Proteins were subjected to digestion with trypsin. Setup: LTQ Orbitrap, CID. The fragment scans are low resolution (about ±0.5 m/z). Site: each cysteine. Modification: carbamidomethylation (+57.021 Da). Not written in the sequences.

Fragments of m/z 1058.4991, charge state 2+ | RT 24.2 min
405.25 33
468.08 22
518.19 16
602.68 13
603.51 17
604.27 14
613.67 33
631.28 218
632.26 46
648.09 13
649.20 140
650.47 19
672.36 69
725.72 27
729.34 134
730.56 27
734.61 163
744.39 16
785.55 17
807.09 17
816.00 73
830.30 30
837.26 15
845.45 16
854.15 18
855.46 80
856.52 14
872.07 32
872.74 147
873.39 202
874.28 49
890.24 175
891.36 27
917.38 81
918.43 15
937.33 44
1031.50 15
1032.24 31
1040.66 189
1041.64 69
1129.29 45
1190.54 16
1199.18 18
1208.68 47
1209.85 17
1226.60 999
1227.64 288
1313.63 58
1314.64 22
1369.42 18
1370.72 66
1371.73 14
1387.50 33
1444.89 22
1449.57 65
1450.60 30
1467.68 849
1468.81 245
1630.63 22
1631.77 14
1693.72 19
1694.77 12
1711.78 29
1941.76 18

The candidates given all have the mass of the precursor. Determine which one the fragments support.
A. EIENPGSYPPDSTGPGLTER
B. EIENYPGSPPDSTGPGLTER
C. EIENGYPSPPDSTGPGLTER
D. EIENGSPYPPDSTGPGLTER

EIENYPGSPPDSTGPGLTER, choice B. Ion matches (b and y): 20 for A, 25 for B, 21 for C and 20 for D.

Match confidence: very strong, 99%
Ions assigned: y3 at 405.25; b4-18 at 468.08; y12^2 at 613.67; b5-18 at 631.28; b5 at 649.20; y6 at 672.36; y7 at 729.34; y15^2 at 734.61; y16^2 at 816.00; y8 at 830.30; y17^2 at 872.74; b8 at 890.24; b8 M+1 at 891.36; y9 at 917.38; y9 M+1 at 918.43; y18^2 at 937.33; y12-18 at 1208.68; y12-18 M+1 at 1209.85; y12 at 1226.60; y12 M+1 at 1227.64; y13 at 1313.63; y13 M+1 at 1314.64; b13 at 1387.50; y15-18 at 1449.57; y15 at 1467.68; y15 M+1 at 1468.81; y16 at 1630.63; y16 M+1 at 1631.77; b17-18 at 1693.72; b17 at 1711.78